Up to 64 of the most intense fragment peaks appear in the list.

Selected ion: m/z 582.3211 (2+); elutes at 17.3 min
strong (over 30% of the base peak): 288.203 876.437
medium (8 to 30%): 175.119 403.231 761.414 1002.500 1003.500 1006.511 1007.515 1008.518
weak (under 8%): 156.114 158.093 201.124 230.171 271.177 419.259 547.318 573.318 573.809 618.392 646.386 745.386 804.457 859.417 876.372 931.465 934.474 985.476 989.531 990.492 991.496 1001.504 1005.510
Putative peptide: [TMTpro]-NQVDDIR
Confidence in the match: confident
PTMs: a TMTpro tag on the N-terminus
Elemental formula: C42[13C]7H83N13[15N]2O17
Mass error: +0.8 ppm
Bond coverage: 6 of 6
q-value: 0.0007
From protein: Auxilin (Dnajc6, Q80TZ3)
Protein positions: 114-120
Organism: Mus musculus
Order not shown by the fragments: none
Annotated peaks: y1-NH3 = 158.09, y1 = 175.12, y2-NH3 = 271.18, y2 = 288.20, y3 = 403.23, b1 = 419.26, b2 = 547.32, prec-H2O++ = 573.32, prec-NH3++ = 573.81, a3 = 618.39, b3 = 646.39, y6 = 745.39, b4 = 761.41, b5-NH3 = 859.42, b5 = 876.44, b6 = 989.53

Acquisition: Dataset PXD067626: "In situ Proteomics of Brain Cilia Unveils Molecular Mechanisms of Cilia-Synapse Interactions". Sampled organism(s): Mus musculus. The sample: extract: streptavidin-enriched biotinylated proteins; fraction: fraction 1. Digestion enzyme: trypsin. The experiment used HCD for fragmentation.